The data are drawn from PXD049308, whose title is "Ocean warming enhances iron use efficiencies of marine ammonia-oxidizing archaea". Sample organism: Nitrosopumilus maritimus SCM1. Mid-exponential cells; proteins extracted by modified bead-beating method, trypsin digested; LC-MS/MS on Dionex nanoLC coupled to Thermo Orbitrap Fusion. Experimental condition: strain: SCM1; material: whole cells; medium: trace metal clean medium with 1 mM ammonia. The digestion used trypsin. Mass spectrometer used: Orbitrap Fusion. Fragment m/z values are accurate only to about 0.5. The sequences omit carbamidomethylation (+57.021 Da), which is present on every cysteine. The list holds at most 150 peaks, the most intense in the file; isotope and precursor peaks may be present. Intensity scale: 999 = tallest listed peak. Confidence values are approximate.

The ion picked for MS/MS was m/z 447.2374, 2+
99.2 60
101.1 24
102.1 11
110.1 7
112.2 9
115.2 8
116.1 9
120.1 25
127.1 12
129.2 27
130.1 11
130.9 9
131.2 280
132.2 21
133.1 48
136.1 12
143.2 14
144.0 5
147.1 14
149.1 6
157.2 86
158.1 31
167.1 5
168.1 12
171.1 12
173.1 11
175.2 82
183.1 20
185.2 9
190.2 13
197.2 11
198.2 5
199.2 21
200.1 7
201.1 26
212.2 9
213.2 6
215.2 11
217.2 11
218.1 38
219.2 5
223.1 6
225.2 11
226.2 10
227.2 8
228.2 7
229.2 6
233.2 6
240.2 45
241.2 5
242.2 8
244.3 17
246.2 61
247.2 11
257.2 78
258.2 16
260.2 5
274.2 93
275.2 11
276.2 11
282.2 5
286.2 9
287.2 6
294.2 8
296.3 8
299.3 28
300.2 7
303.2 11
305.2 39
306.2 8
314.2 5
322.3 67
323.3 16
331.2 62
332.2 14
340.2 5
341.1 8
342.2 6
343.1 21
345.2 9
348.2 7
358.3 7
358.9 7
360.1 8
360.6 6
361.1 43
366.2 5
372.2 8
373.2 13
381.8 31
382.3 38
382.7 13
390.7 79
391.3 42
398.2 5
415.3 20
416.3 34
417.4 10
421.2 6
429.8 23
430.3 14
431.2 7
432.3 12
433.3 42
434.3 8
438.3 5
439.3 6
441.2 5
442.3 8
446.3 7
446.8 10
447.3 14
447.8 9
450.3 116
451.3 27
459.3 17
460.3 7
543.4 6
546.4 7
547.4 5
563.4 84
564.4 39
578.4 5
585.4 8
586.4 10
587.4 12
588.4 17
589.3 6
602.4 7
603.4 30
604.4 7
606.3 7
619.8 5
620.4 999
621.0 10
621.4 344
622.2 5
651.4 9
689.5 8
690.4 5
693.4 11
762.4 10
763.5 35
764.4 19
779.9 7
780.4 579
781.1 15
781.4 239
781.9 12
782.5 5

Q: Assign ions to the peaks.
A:
| m/z | ion |
|---|---|
| 620.4 | y5 |
| 780.4 | y6 |
| 450.3 | y3 |
| 274.2 | b2 |
| 157.2 | y1-H2O |
| 563.4 | y4 |
| 175.2 | y1 |
| 390.7 | y6(2+) |
| 322.3 | y2 |
| 331.2 | b3 |
| 246.2 | a2 |
| 433.3 | y3-NH3 |
| 564.4 | y4 M+1 |
| 305.2 | y2-NH3 |
| 763.5 | y6-NH3 |
| 416.3 | a4 |
| 603.4 | y5-NH3 |
| 451.3 | y3 M+1 |
| 120.1 | imm. F |
| 764.4 | y6-NH3 M+1 |
| 434.3 | y3-NH3 M+1 |
| 604.4 | y5-NH3 M+1 |

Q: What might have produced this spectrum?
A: LCGLQFR [99%]

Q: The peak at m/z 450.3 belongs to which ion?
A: Peak at m/z 450.3, assigned y3: the last 3 residues (QFR), charge 1+.

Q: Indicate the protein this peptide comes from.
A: Ribosomal protein L7Ae/L30e/S12e/Gadd45 (Nmar_0352, A9A464), residues 73 to 79.